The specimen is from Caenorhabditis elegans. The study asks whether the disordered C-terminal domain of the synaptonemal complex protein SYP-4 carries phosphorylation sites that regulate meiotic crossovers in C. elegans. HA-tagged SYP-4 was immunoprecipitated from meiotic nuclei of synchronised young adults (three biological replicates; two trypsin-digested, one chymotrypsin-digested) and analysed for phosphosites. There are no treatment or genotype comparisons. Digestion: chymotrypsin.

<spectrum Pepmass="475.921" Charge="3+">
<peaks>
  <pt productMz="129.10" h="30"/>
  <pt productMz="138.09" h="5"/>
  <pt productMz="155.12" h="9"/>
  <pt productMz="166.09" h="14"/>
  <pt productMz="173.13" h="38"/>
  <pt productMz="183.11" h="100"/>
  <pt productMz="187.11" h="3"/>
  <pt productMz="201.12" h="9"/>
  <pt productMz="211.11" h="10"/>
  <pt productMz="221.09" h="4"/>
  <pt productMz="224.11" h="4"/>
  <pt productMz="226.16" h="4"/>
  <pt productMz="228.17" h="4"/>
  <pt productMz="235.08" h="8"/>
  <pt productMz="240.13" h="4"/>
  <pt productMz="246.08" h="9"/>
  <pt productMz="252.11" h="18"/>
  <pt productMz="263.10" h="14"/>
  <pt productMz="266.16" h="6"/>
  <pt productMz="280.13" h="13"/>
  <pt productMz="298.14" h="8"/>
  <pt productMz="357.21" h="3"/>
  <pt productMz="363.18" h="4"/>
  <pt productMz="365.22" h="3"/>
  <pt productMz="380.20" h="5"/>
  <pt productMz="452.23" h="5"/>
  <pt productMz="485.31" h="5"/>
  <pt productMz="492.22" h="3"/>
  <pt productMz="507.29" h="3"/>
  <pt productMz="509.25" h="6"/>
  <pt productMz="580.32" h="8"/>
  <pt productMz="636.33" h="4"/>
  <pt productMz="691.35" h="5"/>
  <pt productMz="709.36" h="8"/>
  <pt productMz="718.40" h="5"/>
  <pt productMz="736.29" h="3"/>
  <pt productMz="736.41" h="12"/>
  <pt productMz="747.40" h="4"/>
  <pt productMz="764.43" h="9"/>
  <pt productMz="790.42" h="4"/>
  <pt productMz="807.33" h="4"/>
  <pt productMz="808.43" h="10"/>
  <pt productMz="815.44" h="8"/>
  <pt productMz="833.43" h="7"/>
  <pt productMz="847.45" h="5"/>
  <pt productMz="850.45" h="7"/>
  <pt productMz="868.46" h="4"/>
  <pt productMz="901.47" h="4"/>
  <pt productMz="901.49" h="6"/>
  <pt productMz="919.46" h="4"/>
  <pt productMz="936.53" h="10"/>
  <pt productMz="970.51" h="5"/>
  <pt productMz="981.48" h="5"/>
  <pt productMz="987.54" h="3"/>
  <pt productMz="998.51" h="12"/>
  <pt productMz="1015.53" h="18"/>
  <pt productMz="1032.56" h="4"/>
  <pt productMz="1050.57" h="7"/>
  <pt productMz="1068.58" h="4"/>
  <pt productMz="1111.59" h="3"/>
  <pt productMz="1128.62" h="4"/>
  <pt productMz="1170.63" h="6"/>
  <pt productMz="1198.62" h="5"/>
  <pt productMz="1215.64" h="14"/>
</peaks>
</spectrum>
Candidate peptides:
1. (pyro)-QVSINHKEVKNF, 99%
Chemical formula: C64H100N18O19 | Theoretical neutral mass: 1424.7412 Da | Share of listed intensity explained: 62% | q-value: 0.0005 | Protein: 32 kDa beta-galactoside-binding lectin lec-3 (lec-3, Q09581) | Residues: 105-116 | Measured neutral mass: 1424.741 Da
Peak identities: y1 at 166.09; int SI-CO at 173.13; a2 at 183.11; int VS at 187.11; int SI at 201.12; b2 at 211.11; int NH-CO at 224.11; int VK at 228.17; int NH at 252.11; y2-NH3 at 263.10; int HK at 266.16; y2 at 280.13; b3 at 298.14; int KEV at 357.21; int NHK at 380.20; int SINH at 452.23; int KEVK at 485.31; y4 at 507.29; int NHKE at 509.25; y5 at 636.33; y6-NH3 at 747.40; y6 at 764.43; b7 at 790.42; y7 at 901.49; b8 at 919.46; y8-NH3 at 998.51; y8 at 1015.53; y9-NH3 at 1111.59; y9 at 1128.62; y10-NH3 at 1198.62; y10 at 1215.64